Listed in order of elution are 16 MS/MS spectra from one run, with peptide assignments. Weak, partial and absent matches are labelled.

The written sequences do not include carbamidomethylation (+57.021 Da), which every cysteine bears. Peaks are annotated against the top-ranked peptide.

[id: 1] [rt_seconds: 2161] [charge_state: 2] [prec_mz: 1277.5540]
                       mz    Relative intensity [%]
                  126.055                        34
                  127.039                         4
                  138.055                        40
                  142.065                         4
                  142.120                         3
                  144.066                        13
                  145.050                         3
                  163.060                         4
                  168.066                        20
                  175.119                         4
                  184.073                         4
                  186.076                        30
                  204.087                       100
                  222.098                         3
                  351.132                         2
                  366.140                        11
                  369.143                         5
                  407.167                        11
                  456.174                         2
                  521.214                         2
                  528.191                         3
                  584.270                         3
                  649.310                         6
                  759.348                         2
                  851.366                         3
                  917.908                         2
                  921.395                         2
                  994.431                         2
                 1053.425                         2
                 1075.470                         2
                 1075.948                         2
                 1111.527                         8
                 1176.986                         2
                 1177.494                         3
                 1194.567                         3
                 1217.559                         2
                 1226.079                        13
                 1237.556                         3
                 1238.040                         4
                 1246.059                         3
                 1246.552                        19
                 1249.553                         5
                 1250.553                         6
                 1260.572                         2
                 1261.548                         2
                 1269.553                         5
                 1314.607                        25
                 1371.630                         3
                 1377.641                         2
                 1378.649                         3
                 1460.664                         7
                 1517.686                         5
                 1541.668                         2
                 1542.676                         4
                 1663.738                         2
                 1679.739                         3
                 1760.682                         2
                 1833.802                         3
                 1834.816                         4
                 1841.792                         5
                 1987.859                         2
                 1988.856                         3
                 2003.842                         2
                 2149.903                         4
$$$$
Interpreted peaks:
175.119 y1
521.214 y4
649.310 y5
851.366 y7
1053.425 y9
1249.553 y11
1377.641 y12
1841.792 b17-CH4SO
1250.553 y11 M+1
1378.649 y12 M+1
Proposed peptide: LTEM(ox)CAPENDKPVSDSDKGCER - 90%
Monoisotopic mass: 2553.0782 Da | Residues the ladder does not order: L1-D10, P12-V13, S14-D15, S16-D17, G19-E21

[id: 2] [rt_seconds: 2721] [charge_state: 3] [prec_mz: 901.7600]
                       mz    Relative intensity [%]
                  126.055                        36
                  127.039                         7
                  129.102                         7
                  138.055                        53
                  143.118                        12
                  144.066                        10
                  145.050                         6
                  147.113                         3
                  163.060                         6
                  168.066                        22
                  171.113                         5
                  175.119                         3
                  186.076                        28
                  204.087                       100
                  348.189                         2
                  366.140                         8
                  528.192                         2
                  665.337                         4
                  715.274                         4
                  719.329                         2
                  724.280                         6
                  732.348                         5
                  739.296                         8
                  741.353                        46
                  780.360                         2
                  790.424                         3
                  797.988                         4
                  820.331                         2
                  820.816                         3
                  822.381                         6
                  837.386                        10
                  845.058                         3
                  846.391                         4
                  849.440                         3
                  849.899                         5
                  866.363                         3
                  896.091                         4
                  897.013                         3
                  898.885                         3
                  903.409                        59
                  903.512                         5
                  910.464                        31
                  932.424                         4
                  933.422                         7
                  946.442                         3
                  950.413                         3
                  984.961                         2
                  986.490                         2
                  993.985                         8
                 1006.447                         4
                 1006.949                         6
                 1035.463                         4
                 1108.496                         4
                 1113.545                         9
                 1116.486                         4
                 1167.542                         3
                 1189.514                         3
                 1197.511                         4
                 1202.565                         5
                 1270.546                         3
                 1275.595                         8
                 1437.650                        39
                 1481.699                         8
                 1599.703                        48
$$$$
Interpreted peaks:
147.113 y1
348.189 y3
849.440 y8
986.490 y9
1202.565 y11
993.985 y18(2+)
845.058 y23(3+)
171.113 b2
129.102 y1-H2O
143.118 a2
896.091 parent-NH3(3+)
Proposed peptide: AVEDNSTPHVQSHVSEHSTAIESNK - 90%
Monoisotopic mass: 2702.2532 Da | Residues the ladder does not order: A1-V2, E3-T7, P8-V14, S15-E16, S18-E22, S23-N24

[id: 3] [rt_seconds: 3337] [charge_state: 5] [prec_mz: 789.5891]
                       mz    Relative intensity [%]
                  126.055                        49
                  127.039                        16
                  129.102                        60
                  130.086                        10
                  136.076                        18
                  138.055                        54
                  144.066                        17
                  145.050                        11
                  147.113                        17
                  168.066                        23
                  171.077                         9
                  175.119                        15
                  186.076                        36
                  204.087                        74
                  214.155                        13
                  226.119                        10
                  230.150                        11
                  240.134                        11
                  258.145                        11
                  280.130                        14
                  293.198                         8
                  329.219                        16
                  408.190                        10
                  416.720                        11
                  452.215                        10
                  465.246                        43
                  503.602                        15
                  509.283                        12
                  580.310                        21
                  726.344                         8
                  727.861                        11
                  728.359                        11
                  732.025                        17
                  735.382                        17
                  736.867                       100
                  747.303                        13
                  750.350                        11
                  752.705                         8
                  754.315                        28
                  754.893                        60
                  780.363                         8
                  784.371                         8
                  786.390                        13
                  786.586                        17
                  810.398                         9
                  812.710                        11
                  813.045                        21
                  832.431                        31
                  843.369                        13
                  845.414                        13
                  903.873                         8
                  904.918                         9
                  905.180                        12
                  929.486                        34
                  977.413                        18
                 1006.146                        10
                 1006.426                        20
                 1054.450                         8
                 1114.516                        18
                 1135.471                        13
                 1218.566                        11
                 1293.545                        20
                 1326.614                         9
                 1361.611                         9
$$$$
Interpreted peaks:
147.113 y1
509.283 y4
735.382 y6
832.431 y7
416.720 y7(2+)
929.486 y8
465.246 y8(2+)
754.893 y14(2+)
503.602 y14(3+)
329.219 b3
845.414 b18(2+)
1114.516 b23(2+)
1218.566 b25(2+)
812.710 b25(3+)
129.102 y1-H2O
130.086 y1-NH3
240.134 internal-PAA
452.215 internal-PEPQ
580.310 internal-PPAADK
813.045 b25(3+) M+1
Proposed peptide: KSIPGEEEGVGGVGANHAPPDDNHAPPAADKPPPEPQHK - 60%

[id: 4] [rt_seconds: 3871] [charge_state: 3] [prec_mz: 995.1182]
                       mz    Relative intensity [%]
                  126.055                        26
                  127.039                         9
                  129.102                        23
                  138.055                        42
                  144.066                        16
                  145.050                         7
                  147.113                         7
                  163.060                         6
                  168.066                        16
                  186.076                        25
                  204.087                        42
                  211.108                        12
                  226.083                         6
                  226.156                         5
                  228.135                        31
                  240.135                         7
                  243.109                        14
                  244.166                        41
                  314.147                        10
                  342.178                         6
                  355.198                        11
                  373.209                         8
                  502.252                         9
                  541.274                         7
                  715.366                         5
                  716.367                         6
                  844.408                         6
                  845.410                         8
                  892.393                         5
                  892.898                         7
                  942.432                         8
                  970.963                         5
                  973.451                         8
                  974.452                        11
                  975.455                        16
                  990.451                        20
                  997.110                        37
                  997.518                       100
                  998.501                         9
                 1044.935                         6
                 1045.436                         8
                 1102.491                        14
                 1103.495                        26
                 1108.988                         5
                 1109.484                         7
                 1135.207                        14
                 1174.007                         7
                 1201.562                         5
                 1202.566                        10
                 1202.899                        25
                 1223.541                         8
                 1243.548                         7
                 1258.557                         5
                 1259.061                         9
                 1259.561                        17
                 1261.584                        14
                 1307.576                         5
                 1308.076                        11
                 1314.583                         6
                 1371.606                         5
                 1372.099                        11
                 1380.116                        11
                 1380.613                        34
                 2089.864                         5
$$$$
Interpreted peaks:
147.113 y1
244.166 y2
373.209 y3
502.252 y4
715.366 y6
844.408 y7
973.451 y8
1102.491 y9
1201.562 y10
228.135 b2
342.178 b3
541.274 b5
129.102 y1-H2O
226.156 y2-H2O
355.198 y3-H2O
211.108 b2-NH3
Proposed peptide: VQNQAVEKPAENDDDEVEEENVEEPK - 90%
Monoisotopic mass: 2982.3214 Da | Residues the ladder does not order: V1-Q2, Q4-A5, V6-E16, N21-V22

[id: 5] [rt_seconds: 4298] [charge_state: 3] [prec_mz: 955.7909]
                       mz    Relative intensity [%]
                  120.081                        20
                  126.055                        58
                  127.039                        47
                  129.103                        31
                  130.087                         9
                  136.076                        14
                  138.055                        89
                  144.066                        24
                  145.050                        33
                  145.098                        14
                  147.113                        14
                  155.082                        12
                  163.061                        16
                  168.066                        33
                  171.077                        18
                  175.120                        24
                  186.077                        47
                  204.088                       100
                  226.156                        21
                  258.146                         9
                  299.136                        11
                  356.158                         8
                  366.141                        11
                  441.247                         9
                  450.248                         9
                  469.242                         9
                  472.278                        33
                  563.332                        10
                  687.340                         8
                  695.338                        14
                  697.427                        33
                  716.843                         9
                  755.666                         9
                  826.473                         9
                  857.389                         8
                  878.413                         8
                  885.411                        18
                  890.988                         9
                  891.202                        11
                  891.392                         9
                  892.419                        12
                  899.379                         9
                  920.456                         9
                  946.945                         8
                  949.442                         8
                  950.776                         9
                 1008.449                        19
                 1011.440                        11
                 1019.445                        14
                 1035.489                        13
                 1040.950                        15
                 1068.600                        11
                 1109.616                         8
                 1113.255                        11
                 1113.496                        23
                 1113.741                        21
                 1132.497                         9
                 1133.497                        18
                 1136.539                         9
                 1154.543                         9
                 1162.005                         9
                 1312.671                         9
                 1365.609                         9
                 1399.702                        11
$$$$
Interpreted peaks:
147.113 y1
472.278 y4
697.427 y6
826.473 y7
1068.600 y9
1312.671 y11
1399.702 y12
450.248 b5
563.332 b6
920.456 b9
1035.489 b10
1136.539 b11
1365.609 b13
899.379 b17(2+)
1133.497 b21(2+)
129.103 y1-H2O
130.087 y1-NH3
258.146 y2-H2O
1011.440 b19-H2O(2+)
Proposed peptide: LAGAHINENDTNDTSDEIEEPKPVEK - 99%
Monoisotopic mass: 2864.3312 Da | Residues the ladder does not order: L1-H5, N7-N9, N12-D13, D16-E17, I18-E19, P23-E25

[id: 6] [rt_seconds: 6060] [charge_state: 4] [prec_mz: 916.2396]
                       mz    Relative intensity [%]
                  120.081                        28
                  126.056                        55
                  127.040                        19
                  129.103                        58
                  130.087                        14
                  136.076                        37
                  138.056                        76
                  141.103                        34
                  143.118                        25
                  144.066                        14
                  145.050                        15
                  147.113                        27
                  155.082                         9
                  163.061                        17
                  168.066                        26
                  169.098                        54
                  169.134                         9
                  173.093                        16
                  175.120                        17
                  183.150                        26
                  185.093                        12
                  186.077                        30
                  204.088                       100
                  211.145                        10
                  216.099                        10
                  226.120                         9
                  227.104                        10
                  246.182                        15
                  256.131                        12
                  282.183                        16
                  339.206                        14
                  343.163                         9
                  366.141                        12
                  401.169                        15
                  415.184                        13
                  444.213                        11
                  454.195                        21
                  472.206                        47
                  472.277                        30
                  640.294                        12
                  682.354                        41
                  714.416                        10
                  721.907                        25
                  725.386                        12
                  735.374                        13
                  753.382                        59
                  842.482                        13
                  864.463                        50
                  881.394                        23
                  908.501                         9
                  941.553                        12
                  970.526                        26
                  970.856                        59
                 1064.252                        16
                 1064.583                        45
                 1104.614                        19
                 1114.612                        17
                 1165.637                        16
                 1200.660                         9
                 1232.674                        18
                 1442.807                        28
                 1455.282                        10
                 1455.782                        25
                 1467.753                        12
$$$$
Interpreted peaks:
147.113 y1
246.182 y2
472.277 y4
714.416 y6
842.482 y7
941.553 y8
1104.614 y9
1232.674 y10
1442.807 y12
721.907 y12(2+)
1114.612 y20(2+)
1455.282 y27(2+)
970.526 y27(3+)
1064.252 y30(3+)
169.098 b2
256.131 b3
343.163 b4
472.206 b5
640.294 b7
753.382 b8
129.103 y1-H2O
130.087 y1-NH3
454.195 b5-H2O
735.374 b8-H2O
864.463 b18-H2O(2+)
141.103 a2
444.213 a5
725.386 a8
155.082 internal-PG
173.093 internal-TA
183.150 internal-IP-CO
185.093 internal-PS
211.145 internal-IP
216.099 internal-SQ
226.120 internal-QP
227.104 internal-EP
282.183 internal-PAI
339.206 internal-QPI
401.169 internal-PSSE
136.076 Imm-Y
970.856 y27(3+) M+1
1064.583 y30(3+) M+1
1455.782 y27(2+) M+1
Proposed peptide: APSSEPAIPGPSQSKPITSTASQPIQYVQNKPEVK - 90%
Monoisotopic mass: 3660.8999 Da | Residues the ladder does not order: A1-P2, P6-A7, P9-K15, P16-Q23, P24-I25, N30-K31, P32-E33

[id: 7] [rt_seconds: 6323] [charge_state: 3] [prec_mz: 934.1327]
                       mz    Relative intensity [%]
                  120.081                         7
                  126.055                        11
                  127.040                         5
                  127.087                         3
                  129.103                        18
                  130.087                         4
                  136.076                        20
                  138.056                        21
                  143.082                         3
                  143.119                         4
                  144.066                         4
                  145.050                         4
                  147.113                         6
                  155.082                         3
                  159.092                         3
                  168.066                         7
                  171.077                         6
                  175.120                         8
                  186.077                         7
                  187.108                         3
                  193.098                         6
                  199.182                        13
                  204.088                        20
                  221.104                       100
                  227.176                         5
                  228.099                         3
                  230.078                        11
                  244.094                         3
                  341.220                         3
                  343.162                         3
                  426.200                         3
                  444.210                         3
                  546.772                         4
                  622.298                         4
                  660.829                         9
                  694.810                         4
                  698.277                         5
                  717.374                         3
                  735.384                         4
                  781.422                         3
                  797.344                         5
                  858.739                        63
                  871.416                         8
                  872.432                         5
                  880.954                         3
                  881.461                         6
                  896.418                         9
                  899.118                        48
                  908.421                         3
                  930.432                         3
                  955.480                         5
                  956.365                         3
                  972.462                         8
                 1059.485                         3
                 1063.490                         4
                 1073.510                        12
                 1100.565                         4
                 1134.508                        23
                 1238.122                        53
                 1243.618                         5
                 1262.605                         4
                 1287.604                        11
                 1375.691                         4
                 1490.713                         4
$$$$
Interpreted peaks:
147.113 y1
871.416 y8
972.462 y9
1073.510 y10
1243.618 y12
1287.604 y25(2+)
858.739 y25(3+)
227.176 b2
129.103 y1-H2O
130.087 y1-NH3
199.182 a2
136.076 Imm-Y
Proposed peptide: LIPGNQEGDVVYSGQGLTTGECGAHIK - 60%

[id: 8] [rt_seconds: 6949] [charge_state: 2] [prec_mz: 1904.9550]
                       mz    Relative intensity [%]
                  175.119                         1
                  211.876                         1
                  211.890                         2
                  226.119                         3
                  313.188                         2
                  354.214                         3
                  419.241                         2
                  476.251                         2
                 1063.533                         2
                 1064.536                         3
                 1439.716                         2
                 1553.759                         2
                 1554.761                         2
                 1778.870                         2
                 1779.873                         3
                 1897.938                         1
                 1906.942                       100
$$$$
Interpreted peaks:
175.119 y1
419.241 y3
1063.533 y8
313.188 b3
476.251 b4
Proposed peptide: ALQYIESQPQKPQQTYQPQPTYQPQQYQPFR - 60%

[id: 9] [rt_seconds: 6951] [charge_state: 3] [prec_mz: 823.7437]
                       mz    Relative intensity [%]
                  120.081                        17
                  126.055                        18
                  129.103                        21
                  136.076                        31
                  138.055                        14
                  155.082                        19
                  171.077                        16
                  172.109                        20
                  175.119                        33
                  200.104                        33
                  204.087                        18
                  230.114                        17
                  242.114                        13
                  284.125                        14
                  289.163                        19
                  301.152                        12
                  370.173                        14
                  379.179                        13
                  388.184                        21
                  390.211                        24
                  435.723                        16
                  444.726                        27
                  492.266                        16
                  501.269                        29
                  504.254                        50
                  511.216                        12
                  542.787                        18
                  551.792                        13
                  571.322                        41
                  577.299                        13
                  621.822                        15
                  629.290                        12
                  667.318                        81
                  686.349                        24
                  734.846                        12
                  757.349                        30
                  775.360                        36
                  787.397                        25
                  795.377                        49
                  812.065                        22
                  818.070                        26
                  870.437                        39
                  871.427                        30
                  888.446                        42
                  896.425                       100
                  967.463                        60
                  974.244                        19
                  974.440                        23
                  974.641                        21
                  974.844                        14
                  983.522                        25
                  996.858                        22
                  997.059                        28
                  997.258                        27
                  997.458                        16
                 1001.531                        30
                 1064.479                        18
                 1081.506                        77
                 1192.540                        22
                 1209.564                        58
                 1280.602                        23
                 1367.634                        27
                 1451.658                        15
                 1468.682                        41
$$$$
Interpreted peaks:
175.119 y1
289.163 y2
390.211 y3
504.254 y4
667.318 y5
795.377 y6
896.425 y7
967.463 y8
1081.506 y9
1209.564 y10
1280.602 y11
1367.634 y12
1468.682 y13
734.846 y13(2+)
200.104 b2
301.152 b3
388.184 b4
775.360 b8
888.446 b9
1001.531 b10
1064.479 y9-NH3
1192.540 y10-NH3
1451.658 y13-NH3
284.125 b3-NH3
370.173 b4-H2O
629.290 b7-H2O
757.349 b8-H2O
870.437 b9-H2O
983.522 b10-H2O
172.109 a2
818.070 parent-NH3(3+)
230.114 internal-TQ
136.076 Imm-Y
Proposed peptide: QATSSATQLITSAQNATQYNTNR - 99%
Monoisotopic mass: 2468.1892 Da | Residues the ladder does not order: Q1-A2, S5-Q8

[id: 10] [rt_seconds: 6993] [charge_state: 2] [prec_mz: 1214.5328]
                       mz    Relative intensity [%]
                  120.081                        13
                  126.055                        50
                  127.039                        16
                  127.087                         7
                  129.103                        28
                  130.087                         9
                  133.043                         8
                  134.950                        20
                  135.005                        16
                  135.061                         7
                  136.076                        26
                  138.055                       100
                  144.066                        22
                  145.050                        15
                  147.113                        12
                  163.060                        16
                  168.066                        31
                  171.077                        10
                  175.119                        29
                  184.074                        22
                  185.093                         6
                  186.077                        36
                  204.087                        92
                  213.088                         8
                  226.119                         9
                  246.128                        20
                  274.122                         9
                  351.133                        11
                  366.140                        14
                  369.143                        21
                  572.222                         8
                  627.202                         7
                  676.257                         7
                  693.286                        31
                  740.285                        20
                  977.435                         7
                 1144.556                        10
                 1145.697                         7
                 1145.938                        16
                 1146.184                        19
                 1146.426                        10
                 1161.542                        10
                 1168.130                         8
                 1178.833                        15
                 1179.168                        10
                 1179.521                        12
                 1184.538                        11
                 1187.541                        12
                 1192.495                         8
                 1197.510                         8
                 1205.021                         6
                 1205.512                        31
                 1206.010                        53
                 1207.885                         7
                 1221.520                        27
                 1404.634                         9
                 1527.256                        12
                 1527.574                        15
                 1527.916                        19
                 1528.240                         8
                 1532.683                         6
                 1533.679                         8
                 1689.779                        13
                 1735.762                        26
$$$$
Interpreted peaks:
175.119 y1
977.435 y9
1735.762 y15
693.286 b5
1221.520 b9
676.257 b5-NH3
1205.512 parent-H2O(2+)
1206.010 parent-NH3(2+)
136.076 Imm-Y
Proposed peptide: RYEEDLWNDTEYTSSYGSGR - 60%

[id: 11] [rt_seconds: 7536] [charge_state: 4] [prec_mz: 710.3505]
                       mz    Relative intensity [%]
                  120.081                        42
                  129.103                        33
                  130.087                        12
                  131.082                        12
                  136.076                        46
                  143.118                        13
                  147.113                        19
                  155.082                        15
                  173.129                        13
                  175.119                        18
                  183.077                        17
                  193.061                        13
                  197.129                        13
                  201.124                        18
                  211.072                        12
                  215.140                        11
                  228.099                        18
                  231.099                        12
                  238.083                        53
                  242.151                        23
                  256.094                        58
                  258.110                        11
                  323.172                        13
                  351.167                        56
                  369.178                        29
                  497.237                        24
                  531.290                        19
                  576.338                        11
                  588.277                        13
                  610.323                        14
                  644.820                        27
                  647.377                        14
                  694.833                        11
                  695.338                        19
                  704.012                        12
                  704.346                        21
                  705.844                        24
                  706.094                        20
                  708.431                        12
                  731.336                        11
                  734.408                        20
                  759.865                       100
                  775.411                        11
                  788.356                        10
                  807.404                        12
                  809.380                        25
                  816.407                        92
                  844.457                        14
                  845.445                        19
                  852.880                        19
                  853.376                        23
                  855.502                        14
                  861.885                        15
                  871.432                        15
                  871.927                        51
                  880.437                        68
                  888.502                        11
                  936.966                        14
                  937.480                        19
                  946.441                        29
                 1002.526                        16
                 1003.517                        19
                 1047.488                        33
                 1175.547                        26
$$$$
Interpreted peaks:
147.113 y1
576.338 y6
647.377 y7
734.408 y8
183.077 b2
853.376 b15(2+)
1175.547 b22(2+)
129.103 y1-H2O
130.087 y1-NH3
201.124 y2-NH3
844.457 y9-H2O
845.445 y9-NH3
1002.526 y11-H2O
1003.517 y11-NH3
155.082 a2
705.844 parent-H2O(4+)
706.094 parent-NH3(4+)
Proposed peptide: (pyro)-QAEQELSDAHEQLNELSAQSASLSAAK - 90%
Monoisotopic mass: 2837.3315 Da | Residues the ladder does not order: Q1-A2, E3-E15, L16-Q19, L23-A26

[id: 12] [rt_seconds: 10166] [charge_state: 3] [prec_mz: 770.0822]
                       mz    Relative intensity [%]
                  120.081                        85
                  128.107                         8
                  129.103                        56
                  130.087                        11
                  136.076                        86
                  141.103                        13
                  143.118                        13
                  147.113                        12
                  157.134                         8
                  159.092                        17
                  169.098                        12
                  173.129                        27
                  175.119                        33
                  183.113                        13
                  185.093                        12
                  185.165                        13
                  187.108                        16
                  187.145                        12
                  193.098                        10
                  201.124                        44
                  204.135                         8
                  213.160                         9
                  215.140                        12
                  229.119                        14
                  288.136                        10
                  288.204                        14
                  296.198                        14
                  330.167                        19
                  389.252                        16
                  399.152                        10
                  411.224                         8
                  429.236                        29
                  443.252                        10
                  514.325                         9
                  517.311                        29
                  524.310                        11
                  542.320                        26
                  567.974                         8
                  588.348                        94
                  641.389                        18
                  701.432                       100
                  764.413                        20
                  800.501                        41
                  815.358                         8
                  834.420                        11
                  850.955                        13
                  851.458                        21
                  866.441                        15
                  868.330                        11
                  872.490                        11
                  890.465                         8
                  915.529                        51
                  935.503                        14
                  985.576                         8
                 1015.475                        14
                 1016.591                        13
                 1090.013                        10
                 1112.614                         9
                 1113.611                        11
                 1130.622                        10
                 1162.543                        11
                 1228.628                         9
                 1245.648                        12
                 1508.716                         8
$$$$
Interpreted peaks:
175.119 y1
288.204 y2
389.252 y3
517.311 y4
588.348 y5
701.432 y6
800.501 y7
915.529 y8
1130.622 y10
1245.648 y11
834.420 y15(2+)
201.124 b2
429.236 b4
542.320 b5
641.389 b6
1508.716 b14
1112.614 y10-H2O
1228.628 y11-NH3
183.113 b2-H2O
296.198 b3-H2O
411.224 b4-H2O
524.310 b5-H2O
173.129 a2
514.325 a5
185.165 internal-IV-CO
187.145 internal-TL-CO
213.160 internal-IV
215.140 internal-TL
229.119 internal-LD
330.167 internal-TLD
443.252 internal-TLDI
136.076 Imm-Y
1113.611 y10-H2O M+1
Proposed peptide: VTLDIVTTGYDNTDVIAQTLR - 99%
Monoisotopic mass: 2307.1958 Da | Residues the ladder does not order: V1-T2, L3-D4, T7-Y10, N12-T13

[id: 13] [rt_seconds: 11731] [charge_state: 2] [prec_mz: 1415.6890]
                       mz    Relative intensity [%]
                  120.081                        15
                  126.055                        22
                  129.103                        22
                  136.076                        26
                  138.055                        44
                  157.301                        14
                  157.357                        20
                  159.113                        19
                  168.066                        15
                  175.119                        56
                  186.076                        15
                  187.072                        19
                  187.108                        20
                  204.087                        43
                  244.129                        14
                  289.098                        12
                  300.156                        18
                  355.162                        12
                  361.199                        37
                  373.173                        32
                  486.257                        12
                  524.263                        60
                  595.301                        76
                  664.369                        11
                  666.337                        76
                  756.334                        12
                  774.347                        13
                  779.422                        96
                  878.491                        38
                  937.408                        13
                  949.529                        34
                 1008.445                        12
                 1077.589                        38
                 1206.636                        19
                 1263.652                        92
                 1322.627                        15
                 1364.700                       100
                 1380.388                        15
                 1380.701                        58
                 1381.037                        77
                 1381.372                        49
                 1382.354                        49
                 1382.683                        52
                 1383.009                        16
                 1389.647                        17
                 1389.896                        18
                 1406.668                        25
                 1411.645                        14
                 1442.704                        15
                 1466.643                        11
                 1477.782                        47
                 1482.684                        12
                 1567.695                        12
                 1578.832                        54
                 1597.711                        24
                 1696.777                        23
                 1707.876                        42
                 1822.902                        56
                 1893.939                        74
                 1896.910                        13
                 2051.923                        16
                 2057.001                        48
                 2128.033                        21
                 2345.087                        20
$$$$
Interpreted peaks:
664.369 y6
1411.645 y12
1482.684 y13
1597.711 y14
1696.777 y15
1896.910 y17
300.156 b3
2051.923 b18
129.103 y1-H2O
120.081 Imm-F
136.076 Imm-Y
Proposed peptide: ALDNLDYESIVDACTEEIDAEGIFK - 90%
Monoisotopic mass: 2829.2902 Da | Residues the ladder does not order: A1-D3, N4-E8, S9-I10, C14-I18, A20-K25

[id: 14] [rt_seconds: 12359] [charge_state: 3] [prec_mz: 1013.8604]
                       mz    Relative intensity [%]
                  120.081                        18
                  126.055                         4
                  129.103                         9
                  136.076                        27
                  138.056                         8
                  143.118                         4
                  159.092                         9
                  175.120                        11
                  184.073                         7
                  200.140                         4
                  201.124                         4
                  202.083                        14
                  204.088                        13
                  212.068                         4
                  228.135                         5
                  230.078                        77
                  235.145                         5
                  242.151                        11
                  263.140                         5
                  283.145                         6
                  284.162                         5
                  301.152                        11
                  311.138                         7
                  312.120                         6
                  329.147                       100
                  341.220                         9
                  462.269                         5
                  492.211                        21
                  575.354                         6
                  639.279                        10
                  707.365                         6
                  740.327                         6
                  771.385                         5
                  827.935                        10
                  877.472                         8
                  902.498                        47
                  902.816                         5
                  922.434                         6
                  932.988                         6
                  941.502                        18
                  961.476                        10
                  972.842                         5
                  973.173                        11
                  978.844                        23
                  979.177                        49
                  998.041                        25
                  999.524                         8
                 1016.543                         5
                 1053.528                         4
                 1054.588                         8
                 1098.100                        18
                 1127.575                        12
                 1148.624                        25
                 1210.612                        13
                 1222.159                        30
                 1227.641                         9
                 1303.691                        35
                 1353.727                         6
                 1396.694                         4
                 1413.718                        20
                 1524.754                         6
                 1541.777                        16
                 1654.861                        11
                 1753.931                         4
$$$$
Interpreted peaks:
175.120 y1
201.124 b2
1413.718 b14
707.365 b14(2+)
1654.861 b16
827.935 b16(2+)
1753.931 b17
877.472 b17(2+)
283.145 y4-NH3(2+)
284.162 b3-H2O
1396.694 b14-NH3
136.076 Imm-Y
Proposed peptide: TVTVTDALQSRGPSIQVMPGMQCYMIR - 60%

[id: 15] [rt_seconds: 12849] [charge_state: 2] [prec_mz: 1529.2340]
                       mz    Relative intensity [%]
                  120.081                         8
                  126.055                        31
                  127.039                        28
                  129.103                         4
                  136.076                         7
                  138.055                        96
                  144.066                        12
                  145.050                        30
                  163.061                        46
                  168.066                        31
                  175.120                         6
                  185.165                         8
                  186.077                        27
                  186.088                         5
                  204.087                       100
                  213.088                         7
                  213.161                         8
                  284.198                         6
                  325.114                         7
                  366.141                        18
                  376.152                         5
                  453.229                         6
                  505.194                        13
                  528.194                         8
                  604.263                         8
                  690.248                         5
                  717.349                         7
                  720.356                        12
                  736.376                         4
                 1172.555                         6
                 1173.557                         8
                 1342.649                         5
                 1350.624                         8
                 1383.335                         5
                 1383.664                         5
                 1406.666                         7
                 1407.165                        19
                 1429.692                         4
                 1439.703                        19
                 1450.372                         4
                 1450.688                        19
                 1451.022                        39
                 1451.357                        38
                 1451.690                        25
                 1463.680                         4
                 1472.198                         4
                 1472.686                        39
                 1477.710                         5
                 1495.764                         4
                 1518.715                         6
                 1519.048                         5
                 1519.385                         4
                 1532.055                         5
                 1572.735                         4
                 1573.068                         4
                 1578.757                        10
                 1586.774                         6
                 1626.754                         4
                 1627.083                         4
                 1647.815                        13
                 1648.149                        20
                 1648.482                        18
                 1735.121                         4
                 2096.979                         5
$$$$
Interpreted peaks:
736.376 b7
1172.555 b10
1406.666 b12
1463.680 b13
120.081 Imm-F
136.076 Imm-Y
1173.557 b10 M+1
Proposed peptide: VQQSHGVCYISFGGQELGFPDYEVLMP - 60%

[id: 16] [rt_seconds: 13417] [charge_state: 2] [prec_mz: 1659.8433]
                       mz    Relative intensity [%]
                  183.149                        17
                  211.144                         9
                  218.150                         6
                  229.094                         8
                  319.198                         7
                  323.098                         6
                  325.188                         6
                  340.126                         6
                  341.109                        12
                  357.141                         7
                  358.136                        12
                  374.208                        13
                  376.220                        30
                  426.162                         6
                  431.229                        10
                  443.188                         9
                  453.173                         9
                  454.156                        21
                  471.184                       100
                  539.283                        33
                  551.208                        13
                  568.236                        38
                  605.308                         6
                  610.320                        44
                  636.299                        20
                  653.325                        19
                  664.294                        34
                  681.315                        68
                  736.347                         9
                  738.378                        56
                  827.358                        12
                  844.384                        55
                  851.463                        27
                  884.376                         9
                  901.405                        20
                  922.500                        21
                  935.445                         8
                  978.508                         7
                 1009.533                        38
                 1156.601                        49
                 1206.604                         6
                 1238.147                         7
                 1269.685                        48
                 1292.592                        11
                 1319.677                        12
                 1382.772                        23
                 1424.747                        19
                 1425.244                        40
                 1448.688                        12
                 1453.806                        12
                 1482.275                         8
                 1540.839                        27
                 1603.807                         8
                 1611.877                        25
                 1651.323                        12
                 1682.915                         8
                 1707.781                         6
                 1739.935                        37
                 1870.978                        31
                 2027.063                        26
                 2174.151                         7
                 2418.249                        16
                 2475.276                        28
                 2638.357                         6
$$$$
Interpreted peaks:
218.150 y2
319.198 y3
376.220 y4
539.283 y5
610.320 y6
738.378 y8
851.463 y9
922.500 y10
1009.533 y11
1156.601 y12
1269.685 y13
1382.772 y14
1453.806 y15
1540.839 y16
1611.877 y17
1682.915 y18
1739.935 y19
1870.978 y20
2027.063 y22
2174.151 y23
2418.249 y25
2475.276 y26
1238.147 y26(2+)
2638.357 y27
1319.677 y27(2+)
1424.747 y29(2+)
357.141 b3
471.184 b4
568.236 b5
681.315 b6
844.384 b7
901.405 b8
1292.592 b11
1448.688 b13
1707.781 b16
453.173 b4-H2O
454.156 b4-NH3
551.208 b5-NH3
664.294 b6-NH3
827.358 b7-NH3
884.376 b8-NH3
443.188 a4
653.325 a6
1651.323 parent-NH3(2+)
183.149 internal-PI-CO
211.144 internal-PI
229.094 internal-NN
325.188 internal-NPI
340.126 internal-ENN-H2O
358.136 internal-ENN
374.208 internal-PIY
431.229 internal-PIYG
1425.244 y29(2+) M+1
Proposed peptide: (ac)-AENNPIYGPFFGVMGAASAIIFSALGAAYGTAK - 99%
Monoisotopic mass: 3317.6431 Da | Residues the ladder does not order: A1-N3, P9-F10, G12-V13, G26-A27, A32-K33

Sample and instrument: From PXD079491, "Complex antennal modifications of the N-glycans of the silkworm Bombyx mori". The sample comes from Bombyx mori. Conditions of this sample: extract: HILIC glycopeptide enrichment, trypsin in-solution digest. The protein sample was treated with trypsin for digestion. Spectra from Q Exactive HF, fragmentation method HCD.